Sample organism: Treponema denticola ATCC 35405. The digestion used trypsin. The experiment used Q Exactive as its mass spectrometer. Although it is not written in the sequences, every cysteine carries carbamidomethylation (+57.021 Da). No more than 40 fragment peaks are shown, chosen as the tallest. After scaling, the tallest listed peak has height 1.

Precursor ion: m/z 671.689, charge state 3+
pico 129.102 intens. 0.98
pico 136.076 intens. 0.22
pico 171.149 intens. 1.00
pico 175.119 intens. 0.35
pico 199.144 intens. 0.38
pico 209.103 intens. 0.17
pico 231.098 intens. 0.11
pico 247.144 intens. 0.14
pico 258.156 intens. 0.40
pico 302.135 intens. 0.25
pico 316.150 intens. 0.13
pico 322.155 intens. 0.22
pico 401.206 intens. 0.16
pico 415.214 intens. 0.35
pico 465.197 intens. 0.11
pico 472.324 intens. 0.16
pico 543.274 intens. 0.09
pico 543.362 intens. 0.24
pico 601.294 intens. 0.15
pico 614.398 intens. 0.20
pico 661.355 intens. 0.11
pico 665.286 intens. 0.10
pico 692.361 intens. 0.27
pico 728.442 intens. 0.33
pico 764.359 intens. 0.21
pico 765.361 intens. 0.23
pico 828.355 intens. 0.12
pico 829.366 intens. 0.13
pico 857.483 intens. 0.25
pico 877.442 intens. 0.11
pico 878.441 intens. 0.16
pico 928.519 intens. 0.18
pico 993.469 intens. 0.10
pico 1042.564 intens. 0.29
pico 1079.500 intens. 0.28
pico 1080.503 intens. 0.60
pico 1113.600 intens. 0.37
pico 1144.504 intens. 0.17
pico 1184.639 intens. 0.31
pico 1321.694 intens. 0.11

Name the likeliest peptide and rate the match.
KYTEAVHAANAENAAALLR (99%)

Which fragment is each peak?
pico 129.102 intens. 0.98 unknown
pico 136.076 intens. 0.22 imm. Y
pico 171.149 intens. 1.00 unknown
pico 175.119 intens. 0.35 y1
pico 199.144 intens. 0.38 unknown
pico 209.103 intens. 0.17 unknown
pico 231.098 intens. 0.11 unknown
pico 247.144 intens. 0.14 unknown
pico 258.156 intens. 0.40 unknown
pico 302.135 intens. 0.25 int(TEA)
pico 316.150 intens. 0.13 unknown
pico 322.155 intens. 0.22 unknown
pico 401.206 intens. 0.16 int(TEAV)
pico 415.214 intens. 0.35 b7++
pico 465.197 intens. 0.11 int(YTEA)
pico 472.324 intens. 0.16 y4
pico 543.274 intens. 0.09 b10++
pico 543.362 intens. 0.24 y5
pico 601.294 intens. 0.15 unknown
pico 614.398 intens. 0.20 y6
pico 661.355 intens. 0.11 y13++
pico 665.286 intens. 0.10 unknown
pico 692.361 intens. 0.27 b6
pico 728.442 intens. 0.33 y7
pico 764.359 intens. 0.21 unknown
pico 765.361 intens. 0.23 unknown
pico 828.355 intens. 0.12 unknown
pico 829.366 intens. 0.13 unknown
pico 857.483 intens. 0.25 y8
pico 877.442 intens. 0.11 unknown
pico 878.441 intens. 0.16 unknown
pico 928.519 intens. 0.18 y9
pico 993.469 intens. 0.10 unknown
pico 1042.564 intens. 0.29 y10
pico 1079.500 intens. 0.28 unknown
pico 1080.503 intens. 0.60 unknown
pico 1113.600 intens. 0.37 y11
pico 1144.504 intens. 0.17 unknown
pico 1184.639 intens. 0.31 y12
pico 1321.694 intens. 0.11 y13

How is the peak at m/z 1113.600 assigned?
The ion y11 accounts for m/z 1113.600: the last 11 residues (ANAENAAALLR), charge 1+.